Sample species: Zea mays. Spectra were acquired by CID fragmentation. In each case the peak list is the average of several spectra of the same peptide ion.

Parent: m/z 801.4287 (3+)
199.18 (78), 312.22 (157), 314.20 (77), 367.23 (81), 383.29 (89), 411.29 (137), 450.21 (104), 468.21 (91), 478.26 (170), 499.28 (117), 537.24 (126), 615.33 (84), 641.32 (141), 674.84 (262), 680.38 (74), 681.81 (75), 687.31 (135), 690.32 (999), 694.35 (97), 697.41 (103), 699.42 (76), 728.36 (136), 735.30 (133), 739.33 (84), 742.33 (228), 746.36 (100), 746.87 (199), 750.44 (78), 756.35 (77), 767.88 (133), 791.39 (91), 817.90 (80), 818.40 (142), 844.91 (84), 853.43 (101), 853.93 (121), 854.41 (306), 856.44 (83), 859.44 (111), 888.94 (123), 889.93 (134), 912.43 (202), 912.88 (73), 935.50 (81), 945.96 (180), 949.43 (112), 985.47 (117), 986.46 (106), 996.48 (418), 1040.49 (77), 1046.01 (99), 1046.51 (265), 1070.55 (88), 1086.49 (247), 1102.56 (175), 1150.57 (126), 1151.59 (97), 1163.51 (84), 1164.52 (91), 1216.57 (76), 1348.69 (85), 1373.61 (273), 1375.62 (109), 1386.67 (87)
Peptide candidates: {"VVIVTNAATGQPTGSAYVEFLHK": 0.90}
Elemental formula: C109H172N28O33
Calculated mass: 2401.2642 Da
Order taken from the database: T9-Q11, P12-T13, G14-A16, Y17-K23
Peak assignments: 996.48 y19(2+) | 674.84 y12(2+) | 945.96 y18(2+) | 1102.56 y21(2+) | 312.22 b3 | 818.40 y15(2+)+i | 411.29 b4 | 1150.57 y10 | 888.94 y17(2+) | 853.93 y16(2+)+i | 697.41 b7 | 853.43 y16(2+) | 1046.01 y20(2+) | 1151.59 y10+i | 383.29 a4 | 1348.69 y12 | 844.91 y16-17(2+) | 935.50 y7 | 817.90 y15(2+) | 750.44 b8-18 | 314.20 int IVT | 680.38 b7-17